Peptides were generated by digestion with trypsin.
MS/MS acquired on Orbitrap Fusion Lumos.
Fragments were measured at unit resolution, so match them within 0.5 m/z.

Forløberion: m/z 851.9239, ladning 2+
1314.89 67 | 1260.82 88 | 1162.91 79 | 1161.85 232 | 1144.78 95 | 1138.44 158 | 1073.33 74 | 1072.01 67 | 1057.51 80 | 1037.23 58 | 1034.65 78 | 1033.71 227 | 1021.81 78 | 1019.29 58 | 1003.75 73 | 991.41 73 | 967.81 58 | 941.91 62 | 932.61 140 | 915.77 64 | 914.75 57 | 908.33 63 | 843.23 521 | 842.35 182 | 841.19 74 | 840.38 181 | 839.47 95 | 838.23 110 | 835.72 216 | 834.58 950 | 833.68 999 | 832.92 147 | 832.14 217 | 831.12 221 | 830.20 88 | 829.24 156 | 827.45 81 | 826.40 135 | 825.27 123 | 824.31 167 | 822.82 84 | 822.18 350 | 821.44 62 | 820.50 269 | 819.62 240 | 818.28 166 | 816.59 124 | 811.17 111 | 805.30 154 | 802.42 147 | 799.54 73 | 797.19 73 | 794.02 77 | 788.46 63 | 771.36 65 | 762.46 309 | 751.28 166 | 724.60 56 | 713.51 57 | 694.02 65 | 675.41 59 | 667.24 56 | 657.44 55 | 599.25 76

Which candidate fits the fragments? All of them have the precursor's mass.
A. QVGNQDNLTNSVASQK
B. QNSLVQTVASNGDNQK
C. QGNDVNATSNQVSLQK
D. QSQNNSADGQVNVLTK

Candidate B: QNSLVQTVASNGDNQK. Totals of matched b and y ions: 1 for A, 10 for B, 1 for C and 0 for D.

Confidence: secure, 99%
Annotation: 675.41 is y6; 762.46 is y7; 833.68 is y8; 932.61 is y9; 1033.71 is y10; 1161.85 is y11; 1260.82 is y12; 1314.89 is b13; 657.44 is y6-H2O; 816.59 is y8-NH3; 914.75 is y9-H2O; 1144.78 is y11-NH3; 843.23 is p-H2O 2+; 1034.65 is y10 M+1; 1162.91 is y11 M+1